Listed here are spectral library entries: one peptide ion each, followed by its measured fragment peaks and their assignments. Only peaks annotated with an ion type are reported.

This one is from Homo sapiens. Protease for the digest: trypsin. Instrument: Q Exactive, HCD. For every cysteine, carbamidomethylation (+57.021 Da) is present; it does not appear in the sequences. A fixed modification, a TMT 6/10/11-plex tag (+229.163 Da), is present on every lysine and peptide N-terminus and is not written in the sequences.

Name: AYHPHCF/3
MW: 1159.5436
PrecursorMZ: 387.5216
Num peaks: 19
120.081 812 Imm-F
133.043 249 Imm-C(cam)
136.076 102 Imm-Y
166.086 123 y1
230.170 576 cleaved tag
273.212 264 a1
301.169 128 b3²⁺
301.207 846 b1
308.106 59 y2-H2O
326.117 91 y2
349.145 15 y5²⁺
349.694 27 b4²⁺
395.149 19 internal PHC
418.223 77 b5²⁺
436.275 330 a2
463.175 93 y3
464.270 999 b2
573.335 385 a3
601.330 773 b3
ID confidence: probable